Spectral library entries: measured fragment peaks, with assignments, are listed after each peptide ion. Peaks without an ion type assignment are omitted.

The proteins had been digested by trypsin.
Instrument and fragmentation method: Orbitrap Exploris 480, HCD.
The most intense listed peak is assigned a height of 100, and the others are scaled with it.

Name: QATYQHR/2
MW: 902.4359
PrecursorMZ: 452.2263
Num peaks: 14
101.072 13 a1
110.072 23 imm(H)
112.087 12 imm(R-NH3)
136.077 38 imm(Y)
172.109 21 a2
175.120 52 y1
182.094 22 b2-H2O
312.181 34 y2
423.214 12 y3-NH3
440.241 40 y3
443.221 100 parent-H2O++
603.306 31 y4
704.353 64 y5
775.391 19 y6
P(correct): 0.99

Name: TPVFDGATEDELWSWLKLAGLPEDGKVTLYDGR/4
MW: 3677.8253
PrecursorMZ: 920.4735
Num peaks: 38
120.082 13 imm(F)
159.093 54 imm(W)
169.135 16 int PV-CO
171.114 31 a2
186.125 13 int GK
197.131 17 int PV
199.109 47 b2
232.141 64 y2
280.167 12 b3-H2O
298.177 67 b3
445.248 23 b4
504.781 25 y9++
510.236 25 y4
527.250 24 int PEDGK
560.278 34 b5
562.293 15 y10++
623.322 20 y5
675.341 100 y12++
688.336 15 b7
724.367 75 y6
760.392 20 y14++
795.914 26 y15++
796.415 28 y15++ iso1
823.436 58 y7
852.464 21 y16++
852.960 24 y16++ iso1
916.490 49 y17++
973.057 20 y18++
997.850 11 y26+++
998.180 28 y26+++ iso1
1008.559 20 y9
1033.462 11 b10
1066.090 18 y19++
1109.600 31 y20++
1123.571 12 y10
1202.646 19 y21++
1275.579 17 b12
1349.676 61 y12
P(correct): 0.99

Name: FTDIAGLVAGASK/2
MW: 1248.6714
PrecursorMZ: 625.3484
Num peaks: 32
120.081 68 imm(F)
129.103 12 y1-H2O
143.119 4 int GL-CO
147.114 5 y1
171.114 3 int GL
201.125 15 int DI-CO
217.082 3 int TD
221.130 40 a2
229.120 5 int DI
231.114 10 b2-H2O
234.146 7 y2
242.150 3 int IAG
249.125 26 b2
305.184 4 y3
330.168 7 int TDI
341.219 3 int AGLV
346.141 34 b3-H2O
362.206 19 y4
364.152 57 b3
401.206 5 int TDIA
433.242 29 y5
449.242 20 a4
477.237 7 b4
532.310 19 y6
548.277 3 b5
616.341 5 parent-H2O++
645.396 10 y7
702.418 82 y8
773.456 100 y9
886.542 22 y10
1001.567 55 y11
1102.624 12 y12
P(correct): 0.99

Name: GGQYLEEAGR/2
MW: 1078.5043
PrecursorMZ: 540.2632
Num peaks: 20
101.071 52 imm(Q)
102.056 6 imm(E)
115.051 24 b2
136.076 37 imm(Y)
158.093 5 y1-NH3
175.120 21 y1
186.089 7 int GQ
215.117 11 a3
232.143 12 y2
243.110 47 b3
303.180 20 y3
378.181 6 a4
406.179 8 b4
432.222 31 y4
474.236 28 y8-H2O++
543.259 8 y5-H2O
561.266 94 y5
674.351 99 y6
837.415 100 y7
948.448 8 y8-NH3
P(correct): 0.99

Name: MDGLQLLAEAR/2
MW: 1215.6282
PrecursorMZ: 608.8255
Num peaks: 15
101.072 71 imm(Q)
102.055 33 imm(E)
104.053 35 imm(M)
175.120 15 y1
246.158 16 y2
247.077 29 b2
304.097 65 b3
446.239 39 y4
559.321 58 y5
672.410 80 y6
783.442 17 y7-NH3
800.467 100 y7
913.538 13 y8
970.581 33 y9
1085.593 37 y10
P(correct): 0.99